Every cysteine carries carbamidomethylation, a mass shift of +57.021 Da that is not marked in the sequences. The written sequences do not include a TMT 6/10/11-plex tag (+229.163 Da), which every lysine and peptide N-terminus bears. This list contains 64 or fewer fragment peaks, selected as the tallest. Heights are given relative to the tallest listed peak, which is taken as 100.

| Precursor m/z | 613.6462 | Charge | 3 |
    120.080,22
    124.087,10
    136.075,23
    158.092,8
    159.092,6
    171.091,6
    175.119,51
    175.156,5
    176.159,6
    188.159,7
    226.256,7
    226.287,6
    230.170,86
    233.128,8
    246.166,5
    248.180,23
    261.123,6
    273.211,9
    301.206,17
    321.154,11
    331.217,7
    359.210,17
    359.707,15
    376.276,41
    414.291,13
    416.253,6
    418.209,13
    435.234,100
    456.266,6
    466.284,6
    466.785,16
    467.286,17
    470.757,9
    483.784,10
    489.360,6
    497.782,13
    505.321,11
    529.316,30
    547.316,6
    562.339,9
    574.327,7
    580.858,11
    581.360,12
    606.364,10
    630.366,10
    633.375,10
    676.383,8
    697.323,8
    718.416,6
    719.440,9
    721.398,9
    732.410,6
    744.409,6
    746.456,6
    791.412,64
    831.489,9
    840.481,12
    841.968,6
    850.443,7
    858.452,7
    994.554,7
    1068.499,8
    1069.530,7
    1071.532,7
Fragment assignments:
mz,ion
120.08,imm(F)
158.09,y1-NH3
175.12,y1
230.17,whole tag
273.21,a1
301.21,b1
414.29,b2
574.33,y5
630.37,b4
721.40,y6
744.41,b5
850.44,y7
858.45,b6
What it could be:
1) ALTDNNMEFAQISR	0.98
Molecular formula: C75[13C]4H128N21[15N]O26S | Mass error: -1.5 ppm | Bond coverage: 9 of 13 | Protein match: E3 ubiquitin-protein ligase SHPRH (SHPRH, Q149N8) | Position in protein: 1547-1560 | Order taken from the database: T3-D4, A10-S13

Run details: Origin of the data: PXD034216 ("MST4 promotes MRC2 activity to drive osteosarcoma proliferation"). The biological material was derived from Homo sapiens. Sample conditions: strain: SaOS-2; material: osteosarcoma cells; tmt mix: MST4 overexpression and empty vector control, three replicates each. Protein cleavage by trypsin. Data were collected with HCD fragmentation on Orbitrap Fusion.